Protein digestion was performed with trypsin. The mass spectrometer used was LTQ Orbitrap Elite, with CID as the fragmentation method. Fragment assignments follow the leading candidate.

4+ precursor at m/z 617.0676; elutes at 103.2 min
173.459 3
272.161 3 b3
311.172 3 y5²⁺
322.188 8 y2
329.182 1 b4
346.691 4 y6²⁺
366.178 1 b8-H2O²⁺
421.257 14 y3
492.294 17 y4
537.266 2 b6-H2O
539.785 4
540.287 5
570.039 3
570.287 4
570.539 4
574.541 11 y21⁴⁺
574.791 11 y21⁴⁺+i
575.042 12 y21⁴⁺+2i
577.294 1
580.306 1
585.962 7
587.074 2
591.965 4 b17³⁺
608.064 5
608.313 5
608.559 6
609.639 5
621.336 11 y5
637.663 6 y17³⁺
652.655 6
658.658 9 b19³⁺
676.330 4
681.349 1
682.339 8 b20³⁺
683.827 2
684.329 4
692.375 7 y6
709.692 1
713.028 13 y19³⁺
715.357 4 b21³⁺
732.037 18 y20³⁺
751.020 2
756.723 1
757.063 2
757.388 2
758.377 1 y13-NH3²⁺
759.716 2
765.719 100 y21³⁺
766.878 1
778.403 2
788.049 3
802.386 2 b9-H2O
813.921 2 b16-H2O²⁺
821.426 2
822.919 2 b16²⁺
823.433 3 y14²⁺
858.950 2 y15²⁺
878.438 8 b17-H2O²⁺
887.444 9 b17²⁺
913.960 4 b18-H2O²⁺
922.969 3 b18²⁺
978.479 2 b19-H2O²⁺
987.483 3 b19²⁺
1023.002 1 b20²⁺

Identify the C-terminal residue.
R, arginine.

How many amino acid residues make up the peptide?
23 residues in total.

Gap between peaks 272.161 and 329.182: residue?
The difference is 57.021, which corresponds to glycine (G), residue mass 57.021.

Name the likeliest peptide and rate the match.
GITGPEGHALSRPEELEAEAVFR
Certainty: 0.99